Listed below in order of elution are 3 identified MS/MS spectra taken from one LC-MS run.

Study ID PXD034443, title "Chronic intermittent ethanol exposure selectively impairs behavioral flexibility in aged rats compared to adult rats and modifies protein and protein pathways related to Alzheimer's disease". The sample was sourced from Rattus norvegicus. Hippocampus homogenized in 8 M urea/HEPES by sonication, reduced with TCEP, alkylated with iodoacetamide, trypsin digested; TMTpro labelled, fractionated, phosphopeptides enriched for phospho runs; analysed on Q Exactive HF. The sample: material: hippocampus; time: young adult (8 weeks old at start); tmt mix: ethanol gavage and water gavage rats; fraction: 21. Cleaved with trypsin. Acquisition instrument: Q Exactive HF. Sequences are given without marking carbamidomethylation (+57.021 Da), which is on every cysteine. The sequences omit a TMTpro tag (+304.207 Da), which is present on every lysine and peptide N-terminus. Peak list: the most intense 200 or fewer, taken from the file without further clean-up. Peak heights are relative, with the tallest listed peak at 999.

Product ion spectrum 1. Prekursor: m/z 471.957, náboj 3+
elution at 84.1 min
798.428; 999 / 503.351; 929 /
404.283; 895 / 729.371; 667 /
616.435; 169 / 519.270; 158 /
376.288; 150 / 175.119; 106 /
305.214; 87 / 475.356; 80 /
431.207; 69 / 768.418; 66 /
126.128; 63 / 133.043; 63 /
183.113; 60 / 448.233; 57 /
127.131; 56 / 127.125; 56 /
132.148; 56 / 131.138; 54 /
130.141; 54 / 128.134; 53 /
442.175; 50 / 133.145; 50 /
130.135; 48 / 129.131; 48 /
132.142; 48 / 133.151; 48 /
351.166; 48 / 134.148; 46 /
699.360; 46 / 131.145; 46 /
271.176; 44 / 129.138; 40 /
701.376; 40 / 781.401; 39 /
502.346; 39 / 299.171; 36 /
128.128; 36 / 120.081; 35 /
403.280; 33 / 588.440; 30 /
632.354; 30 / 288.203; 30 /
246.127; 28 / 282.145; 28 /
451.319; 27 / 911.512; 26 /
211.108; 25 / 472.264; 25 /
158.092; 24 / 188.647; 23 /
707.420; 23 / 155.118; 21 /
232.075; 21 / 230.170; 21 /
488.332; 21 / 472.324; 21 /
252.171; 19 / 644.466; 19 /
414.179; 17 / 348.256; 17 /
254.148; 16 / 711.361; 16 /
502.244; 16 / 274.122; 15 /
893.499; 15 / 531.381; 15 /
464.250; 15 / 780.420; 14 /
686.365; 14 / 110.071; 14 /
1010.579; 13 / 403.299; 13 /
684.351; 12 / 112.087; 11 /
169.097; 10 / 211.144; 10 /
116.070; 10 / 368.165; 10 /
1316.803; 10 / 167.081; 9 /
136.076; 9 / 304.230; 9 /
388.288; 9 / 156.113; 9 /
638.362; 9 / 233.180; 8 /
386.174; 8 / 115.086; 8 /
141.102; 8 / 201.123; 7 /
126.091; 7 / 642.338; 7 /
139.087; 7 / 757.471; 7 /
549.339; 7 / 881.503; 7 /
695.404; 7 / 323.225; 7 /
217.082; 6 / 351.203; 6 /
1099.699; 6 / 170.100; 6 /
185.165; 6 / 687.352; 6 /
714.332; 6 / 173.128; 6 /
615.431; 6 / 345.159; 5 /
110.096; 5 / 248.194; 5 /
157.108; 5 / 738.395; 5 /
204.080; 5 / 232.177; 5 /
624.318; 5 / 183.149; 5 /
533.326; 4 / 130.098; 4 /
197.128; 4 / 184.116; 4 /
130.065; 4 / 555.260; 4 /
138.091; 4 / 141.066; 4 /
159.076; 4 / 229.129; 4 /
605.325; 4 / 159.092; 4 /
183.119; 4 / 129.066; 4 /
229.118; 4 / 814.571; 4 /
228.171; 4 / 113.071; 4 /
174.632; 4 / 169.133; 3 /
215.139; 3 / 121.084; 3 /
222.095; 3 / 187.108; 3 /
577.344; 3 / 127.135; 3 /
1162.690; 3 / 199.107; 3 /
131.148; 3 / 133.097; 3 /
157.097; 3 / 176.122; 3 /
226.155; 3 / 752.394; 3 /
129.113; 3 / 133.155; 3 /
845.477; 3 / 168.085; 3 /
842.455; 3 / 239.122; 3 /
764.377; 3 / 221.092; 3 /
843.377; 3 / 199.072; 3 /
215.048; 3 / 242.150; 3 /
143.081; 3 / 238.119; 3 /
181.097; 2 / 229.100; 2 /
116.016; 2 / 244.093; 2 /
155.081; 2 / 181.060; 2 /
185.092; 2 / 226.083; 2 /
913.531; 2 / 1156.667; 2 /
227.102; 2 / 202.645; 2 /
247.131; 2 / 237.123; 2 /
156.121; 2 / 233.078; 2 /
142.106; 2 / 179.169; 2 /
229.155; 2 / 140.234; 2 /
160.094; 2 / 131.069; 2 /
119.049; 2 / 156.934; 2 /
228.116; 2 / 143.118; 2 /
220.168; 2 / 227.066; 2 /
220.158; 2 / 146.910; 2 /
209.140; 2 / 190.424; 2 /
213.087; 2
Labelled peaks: imm. R-NH3 at 112.09; reporter at 126.13; reporter at 127.13; reporter at 127.13; reporter at 127.14; reporter at 128.13; reporter at 128.13; imm. R at 129.11; reporter at 129.13; reporter at 129.14; reporter at 130.14; reporter at 130.14; reporter at 131.14; reporter at 131.15; reporter at 131.15; reporter at 132.14; reporter at 132.15; imm. C(cam) at 133.04; reporter at 133.15; reporter at 133.15; reporter at 133.16; reporter at 134.15; PS(-18.01)-CO internal at 139.09; S(-18.01)L-CO internal at 155.12; S(-18.01)L-CO internal isotope at 156.12; y1-H2O at 157.11; y1-NH3 at 158.09; PS(-18.01) internal at 167.08; PS(-18.01) internal isotope at 168.09; y1 at 175.12; y1 isotope at 176.12; S(-18.01)L internal at 183.11; LP-CO internal at 183.15; S(-18.01)L internal isotope at 184.12; AC-CO internal at 204.08; LP internal at 211.14; AC internal at 232.08; AC internal isotope at 233.08; CL-CO internal at 246.13; CL-CO internal isotope at 247.13; S(-18.01)LA internal at 254.15; y2-NH3 at 271.18; CL internal at 274.12; y2 at 288.20; tag ion at 305.21; LAC internal at 345.16; PS(-18.01)LA internal at 351.20; a1 at 376.29; b1 at 404.28; S(-18.01)LAC internal at 414.18; y3-NH3 at 431.21; y3 at 448.23; a2 at 475.36; y4-NH3 at 502.24; b2 at 503.35; y4 at 519.27; a3 at 588.44; b3 at 616.44; PS(-18.01)LACL internal at 624.32; y5 at 632.35; y6-NH3 at 684.35; y6 at 701.38; y7-H2O at 780.42; y7-NH3 at 781.40; y7 at 798.43; y8-H2O at 893.50; y8 at 911.51; y9 at 1010.58
Best hit: VVLPS(-18.01)LACLR
Confidence: 90%
Mods: dehydration on S5
Molecular formula: C58[13C]7H113N15[15N]2O15S
Monoisotopic mass: 1412.8498 Da
Protein match: 1-phosphatidylinositol 4,5-bisphosphate phosphodiesterase beta-1 (Plcb1, P10687)
Location: 737-746

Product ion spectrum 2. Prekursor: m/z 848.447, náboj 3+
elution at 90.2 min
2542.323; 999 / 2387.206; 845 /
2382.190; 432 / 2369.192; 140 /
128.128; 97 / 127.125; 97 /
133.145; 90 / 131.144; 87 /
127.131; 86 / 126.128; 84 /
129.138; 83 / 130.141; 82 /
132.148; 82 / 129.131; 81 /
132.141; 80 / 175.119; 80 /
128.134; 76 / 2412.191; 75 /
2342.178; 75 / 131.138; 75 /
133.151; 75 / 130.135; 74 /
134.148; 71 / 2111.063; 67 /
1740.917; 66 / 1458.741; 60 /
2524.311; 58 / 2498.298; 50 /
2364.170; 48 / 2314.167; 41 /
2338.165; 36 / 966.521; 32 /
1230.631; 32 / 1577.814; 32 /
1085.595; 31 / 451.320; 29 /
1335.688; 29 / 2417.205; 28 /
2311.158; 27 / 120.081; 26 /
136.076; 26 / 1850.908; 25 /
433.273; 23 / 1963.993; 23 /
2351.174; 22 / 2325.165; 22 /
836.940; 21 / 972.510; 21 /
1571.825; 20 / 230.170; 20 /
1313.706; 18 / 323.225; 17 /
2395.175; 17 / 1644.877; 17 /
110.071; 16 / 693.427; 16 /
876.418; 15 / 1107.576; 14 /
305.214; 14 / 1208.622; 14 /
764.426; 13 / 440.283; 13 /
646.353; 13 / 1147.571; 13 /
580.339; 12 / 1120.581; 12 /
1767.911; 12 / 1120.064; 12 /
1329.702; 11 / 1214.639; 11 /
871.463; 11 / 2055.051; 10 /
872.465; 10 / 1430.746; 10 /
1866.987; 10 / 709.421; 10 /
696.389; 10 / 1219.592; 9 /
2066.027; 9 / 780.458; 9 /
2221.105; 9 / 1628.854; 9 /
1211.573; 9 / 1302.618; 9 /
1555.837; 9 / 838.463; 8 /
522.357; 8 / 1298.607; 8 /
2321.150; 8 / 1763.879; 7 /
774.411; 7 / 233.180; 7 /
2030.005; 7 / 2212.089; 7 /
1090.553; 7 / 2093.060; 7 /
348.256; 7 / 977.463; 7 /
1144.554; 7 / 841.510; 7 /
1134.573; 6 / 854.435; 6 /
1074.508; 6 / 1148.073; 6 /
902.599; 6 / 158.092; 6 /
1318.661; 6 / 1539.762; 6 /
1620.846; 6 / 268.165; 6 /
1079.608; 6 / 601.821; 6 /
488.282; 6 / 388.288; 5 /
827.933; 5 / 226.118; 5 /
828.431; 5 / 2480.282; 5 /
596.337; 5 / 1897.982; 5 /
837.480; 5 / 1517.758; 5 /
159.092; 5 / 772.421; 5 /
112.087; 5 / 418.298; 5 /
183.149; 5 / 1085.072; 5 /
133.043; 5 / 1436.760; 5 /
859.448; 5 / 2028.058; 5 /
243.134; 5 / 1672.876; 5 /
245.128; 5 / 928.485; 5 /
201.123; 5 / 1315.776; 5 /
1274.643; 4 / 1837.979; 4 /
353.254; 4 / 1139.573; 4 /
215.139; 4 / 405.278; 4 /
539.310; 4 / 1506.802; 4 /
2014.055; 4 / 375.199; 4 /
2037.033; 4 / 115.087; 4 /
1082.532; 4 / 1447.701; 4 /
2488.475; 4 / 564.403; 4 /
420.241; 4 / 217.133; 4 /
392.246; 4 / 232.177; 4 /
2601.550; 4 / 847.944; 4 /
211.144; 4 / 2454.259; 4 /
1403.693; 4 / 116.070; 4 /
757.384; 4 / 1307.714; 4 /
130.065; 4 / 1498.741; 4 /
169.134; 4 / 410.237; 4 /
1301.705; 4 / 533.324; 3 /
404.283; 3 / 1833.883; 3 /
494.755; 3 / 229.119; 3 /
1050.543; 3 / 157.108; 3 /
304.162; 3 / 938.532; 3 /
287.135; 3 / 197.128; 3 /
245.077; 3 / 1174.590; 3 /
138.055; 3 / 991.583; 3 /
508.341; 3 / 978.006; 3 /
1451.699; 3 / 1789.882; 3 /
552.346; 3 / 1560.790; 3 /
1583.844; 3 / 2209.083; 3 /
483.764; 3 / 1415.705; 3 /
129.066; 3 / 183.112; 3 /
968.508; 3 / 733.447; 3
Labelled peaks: imm. R-NH3 at 112.09; imm. F at 120.08; reporter at 126.13; reporter at 127.13; reporter at 127.13; reporter at 128.13; reporter at 128.13; reporter at 129.13; reporter at 129.14; reporter at 130.14; reporter at 130.14; reporter at 131.14; reporter at 131.14; reporter at 132.14; reporter at 132.15; reporter at 133.15; reporter at 133.15; reporter at 134.15; y1-H2O at 157.11; y1-NH3 at 158.09; y1 at 175.12; y2-NH3 at 287.14; y2 at 304.16; tag ion at 305.21; y3 at 375.20; a1 at 405.28; b1 at 433.27; y4 at 488.28; a2 at 552.35; b2 at 580.34; y6 at 646.35; b3 at 693.43; y7-NH3 at 757.38; y7 at 774.41; b4 at 780.46; b5 at 837.48; y8-NH3 at 854.44; y8 at 871.46; y8 isotope at 872.47; a6 at 938.53; b6 at 966.52; y9 at 972.51; b7 at 1079.61; y10 at 1085.60; y11 at 1214.64; b8 at 1230.63; a9 at 1301.71; y12 at 1313.71; b9 at 1329.70; a10 at 1430.75; y13-NH3 at 1447.70; b10 at 1458.74; y14-NH3 at 1560.79; b11 at 1571.83; y14 at 1577.81; a12 at 1644.88; b12 at 1672.88; y16 at 1763.88; y17-NH3 at 1833.88; y17 at 1850.91; b14 at 1897.98; y18 at 1963.99; y19-H2O at 2093.06; y19 at 2111.06
Best hit: QFLSGELEVELTPQGTLAER with a sodium ion in place of a proton (+21.982 Da) (unlocalised)
Confidence: 90%
Protein match: Succinyl-CoA:3-ketoacid coenzyme A transferase 1, mitochondrial (Oxct1, B2GV06)
Location: 125-144

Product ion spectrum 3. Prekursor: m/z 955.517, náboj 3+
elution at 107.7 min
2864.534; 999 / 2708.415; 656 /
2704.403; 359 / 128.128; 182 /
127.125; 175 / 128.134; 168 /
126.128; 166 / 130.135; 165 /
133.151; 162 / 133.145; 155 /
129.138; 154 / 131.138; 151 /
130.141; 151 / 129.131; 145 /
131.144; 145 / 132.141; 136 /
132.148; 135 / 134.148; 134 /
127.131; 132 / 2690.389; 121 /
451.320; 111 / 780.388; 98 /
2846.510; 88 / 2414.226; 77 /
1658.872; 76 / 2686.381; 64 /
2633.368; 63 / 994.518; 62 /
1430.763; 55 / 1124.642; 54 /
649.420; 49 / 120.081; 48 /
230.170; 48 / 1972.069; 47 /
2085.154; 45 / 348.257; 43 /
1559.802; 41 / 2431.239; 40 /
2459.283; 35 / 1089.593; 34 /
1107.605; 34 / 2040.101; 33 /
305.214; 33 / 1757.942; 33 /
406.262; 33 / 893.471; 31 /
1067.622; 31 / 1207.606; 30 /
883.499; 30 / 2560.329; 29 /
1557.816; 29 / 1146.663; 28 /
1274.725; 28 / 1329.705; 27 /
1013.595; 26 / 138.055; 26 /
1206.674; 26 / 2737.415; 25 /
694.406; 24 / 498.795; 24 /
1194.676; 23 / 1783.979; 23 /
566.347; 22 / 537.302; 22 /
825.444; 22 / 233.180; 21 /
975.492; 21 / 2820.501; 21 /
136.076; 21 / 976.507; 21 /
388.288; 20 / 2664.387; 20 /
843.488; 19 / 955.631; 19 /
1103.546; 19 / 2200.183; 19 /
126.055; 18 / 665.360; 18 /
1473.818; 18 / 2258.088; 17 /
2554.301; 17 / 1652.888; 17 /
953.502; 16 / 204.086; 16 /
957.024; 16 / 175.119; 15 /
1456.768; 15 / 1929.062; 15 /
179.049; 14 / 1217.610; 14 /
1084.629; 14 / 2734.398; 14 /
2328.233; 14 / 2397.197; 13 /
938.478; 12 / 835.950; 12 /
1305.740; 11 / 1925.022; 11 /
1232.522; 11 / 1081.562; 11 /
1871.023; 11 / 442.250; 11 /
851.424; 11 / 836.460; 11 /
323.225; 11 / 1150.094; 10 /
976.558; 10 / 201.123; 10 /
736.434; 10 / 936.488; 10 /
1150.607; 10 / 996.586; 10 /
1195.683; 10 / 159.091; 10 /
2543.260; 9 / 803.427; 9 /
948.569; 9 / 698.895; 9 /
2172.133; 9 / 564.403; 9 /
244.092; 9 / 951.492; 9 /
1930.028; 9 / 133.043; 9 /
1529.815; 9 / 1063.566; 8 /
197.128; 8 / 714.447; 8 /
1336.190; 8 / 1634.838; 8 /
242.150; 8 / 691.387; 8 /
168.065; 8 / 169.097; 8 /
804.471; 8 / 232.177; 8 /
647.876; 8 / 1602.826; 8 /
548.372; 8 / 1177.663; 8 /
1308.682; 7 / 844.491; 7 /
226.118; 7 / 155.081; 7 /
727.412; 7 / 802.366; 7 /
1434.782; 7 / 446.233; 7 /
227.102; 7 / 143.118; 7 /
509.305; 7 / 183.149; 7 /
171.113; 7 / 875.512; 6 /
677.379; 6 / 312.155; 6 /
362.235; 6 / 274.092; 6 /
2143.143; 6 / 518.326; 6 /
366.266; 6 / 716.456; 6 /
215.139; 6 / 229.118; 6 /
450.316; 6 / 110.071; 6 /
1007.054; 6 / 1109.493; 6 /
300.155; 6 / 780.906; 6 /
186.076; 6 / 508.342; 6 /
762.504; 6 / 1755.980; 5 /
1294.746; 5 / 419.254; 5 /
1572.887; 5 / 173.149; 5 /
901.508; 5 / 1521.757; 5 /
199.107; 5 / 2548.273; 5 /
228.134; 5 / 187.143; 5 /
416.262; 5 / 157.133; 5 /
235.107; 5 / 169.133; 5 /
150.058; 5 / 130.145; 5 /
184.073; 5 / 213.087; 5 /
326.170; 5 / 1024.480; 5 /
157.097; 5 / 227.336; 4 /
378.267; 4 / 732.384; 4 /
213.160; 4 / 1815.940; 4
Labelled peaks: reporter at 126.13; reporter at 127.13; reporter at 127.13; reporter at 128.13; reporter at 128.13; reporter at 129.13; reporter at 129.14; reporter at 130.14; reporter at 130.14; reporter at 130.15; reporter at 131.14; reporter at 131.14; reporter at 132.14; reporter at 132.15; reporter at 133.15; reporter at 133.15; reporter at 134.15; tag ion at 305.21; a1 at 378.27; b1 at 406.26; y1 at 451.32; a2 at 509.31; b2 at 537.30; y2 at 566.35; b3 at 665.36; y3-NH3 at 677.38; y3 at 694.41; b4 at 780.39; y4 at 825.44; b5 at 893.47; y5 at 953.50; b6-H2O at 976.51; b6 at 994.52; y6 at 1081.56; b7-H2O at 1089.59; b7 at 1107.61; b8 at 1206.67; b9 at 1305.74; b10 at 1456.77; a11 at 1529.82; b11 at 1557.82; y10 at 1559.80; b12-H2O at 1652.89; y11 at 1658.87; a13 at 1755.98; y12 at 1757.94; b13 at 1783.98; y13 at 1871.02; y14 at 1972.07; b15 at 2040.10; y15 at 2085.15; y16 at 2200.18; y17 at 2328.23; b18-NH3 at 2397.20; b18 at 2414.23; y18 at 2459.28; p at 2864.53
Best hit: TMQDITLVVETLLQQMQDK, carrying a sodium ion in place of a proton (+21.982 Da) at an undetermined site
Confidence: 90%
Protein match: Heat shock factor-binding protein 1 (Hsbp1, Q8K3X8)
Location: 8-26